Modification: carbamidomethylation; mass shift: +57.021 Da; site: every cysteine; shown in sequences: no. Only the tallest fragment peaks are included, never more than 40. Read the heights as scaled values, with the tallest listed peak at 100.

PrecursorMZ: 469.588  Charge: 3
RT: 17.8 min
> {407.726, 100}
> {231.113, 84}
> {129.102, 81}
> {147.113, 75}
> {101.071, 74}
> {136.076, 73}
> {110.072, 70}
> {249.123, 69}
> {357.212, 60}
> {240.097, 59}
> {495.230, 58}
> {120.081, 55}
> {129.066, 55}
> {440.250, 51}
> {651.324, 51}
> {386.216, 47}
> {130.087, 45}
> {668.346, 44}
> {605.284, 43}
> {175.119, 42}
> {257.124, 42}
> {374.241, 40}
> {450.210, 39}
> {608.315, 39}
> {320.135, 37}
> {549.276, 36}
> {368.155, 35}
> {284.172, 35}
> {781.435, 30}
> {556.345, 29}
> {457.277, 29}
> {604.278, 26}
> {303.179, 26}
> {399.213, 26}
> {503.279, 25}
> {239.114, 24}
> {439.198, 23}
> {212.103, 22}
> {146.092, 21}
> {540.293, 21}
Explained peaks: y1+ (147.113); y2+ (284.172); y4+ (540.293); y5+ (668.346); y6+ (781.435); b2+ (257.124); y1-H2O+ (129.102); y1-NH3+ (130.087); y5-NH3+ (651.324); y8-NH3++ (503.279); b2-H2O+ (239.114); b2-NH3+ (240.097); b3-NH3+ (368.155); b4-H2O+ (495.230); b5-H2O+ (608.315); a1+ (101.071); H immonium (110.072)
Proposed peptide: QQQQLIQQQHK
P(correct): 50%
Lower-ranked matches: QQQQLLQQQHK [50%]
The sequence fits with Ile and with Leu.

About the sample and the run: Species: Homo sapiens. Experimental condition: material: liver tissue; method: LC-MS/MS, Q Exactive HF. Protease used: trypsin. Fragmentation technique: HCD.